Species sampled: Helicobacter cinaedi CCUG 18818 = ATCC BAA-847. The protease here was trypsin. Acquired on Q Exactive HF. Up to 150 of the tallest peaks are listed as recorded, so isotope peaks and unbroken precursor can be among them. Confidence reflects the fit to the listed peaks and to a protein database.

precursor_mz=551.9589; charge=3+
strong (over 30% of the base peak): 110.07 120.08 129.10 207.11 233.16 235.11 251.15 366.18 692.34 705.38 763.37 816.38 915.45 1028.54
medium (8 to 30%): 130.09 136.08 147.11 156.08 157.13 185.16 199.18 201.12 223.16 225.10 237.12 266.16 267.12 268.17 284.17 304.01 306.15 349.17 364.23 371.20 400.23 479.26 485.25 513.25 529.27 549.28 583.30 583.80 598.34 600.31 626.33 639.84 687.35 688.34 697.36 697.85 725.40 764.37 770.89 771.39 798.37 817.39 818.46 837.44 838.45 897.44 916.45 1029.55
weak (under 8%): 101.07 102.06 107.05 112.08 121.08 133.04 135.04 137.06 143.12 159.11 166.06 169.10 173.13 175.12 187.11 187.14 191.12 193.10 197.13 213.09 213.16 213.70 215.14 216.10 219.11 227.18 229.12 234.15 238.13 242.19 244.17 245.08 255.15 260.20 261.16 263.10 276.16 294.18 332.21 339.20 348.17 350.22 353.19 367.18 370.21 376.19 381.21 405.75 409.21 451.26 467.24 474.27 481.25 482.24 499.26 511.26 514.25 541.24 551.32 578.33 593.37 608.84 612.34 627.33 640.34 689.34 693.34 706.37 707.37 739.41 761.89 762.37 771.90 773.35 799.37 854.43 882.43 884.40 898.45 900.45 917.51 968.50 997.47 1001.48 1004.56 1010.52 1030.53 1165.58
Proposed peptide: LFDLHLVESTQSHK 0.99
Mods: none | Formula: C74H116N20O23 | Backbone bonds with an ion: 13 of 13 | Taxon: Helicobacter cinaedi | Neutral mass: 1652.855 Da | Order taken from the database: none
Identified fragments: y1+ = 147.11; y2+ = 284.17; y3+ = 371.20; y4+ = 499.26; y5+ = 600.31; y6+ = 687.35; y7+ = 816.38; y8+ = 915.45; y9+ = 1028.54; y10++ = 583.30; y11++ = 639.84; y12++ = 697.36; y13++ = 770.89; b2+ = 261.16; b3+ = 376.19; b5+ = 626.33; b6+ = 739.41; b6++ = 370.21; y1-H2O+ = 129.10; y1-NH3+ = 130.09; y2-H2O+ = 266.16; y3-H2O+ = 353.19; y4-H2O+ = 481.25; y7-H2O+ = 798.37; y8-H2O+ = 897.44; y9-H2O+ = 1010.52; y13-H2O++ = 761.89; y13-NH3++ = 762.37; a2+ = 233.16; a5+ = 598.34; internal-HLV = 350.22; internal-LHL = 364.23; internal-DLH = 366.18; internal-DLHL = 479.26; internal-FDLH = 513.25; Imm-Q = 101.07; Imm-E = 102.06; Imm-H = 110.07; Imm-F = 120.08; Imm-F isotope = 121.08; internal-DLH isotope = 367.18; internal-FDLH isotope = 514.25; y10++ isotope = 583.80; b5+ isotope = 627.33; y11++ isotope = 640.34; y12++ isotope = 697.85; y13++ isotope = 771.39; y7-H2O+ isotope = 799.37; y7+ isotope = 817.39; y8-H2O+ isotope = 898.45; y8+ isotope = 916.45; y9+ isotope = 1029.55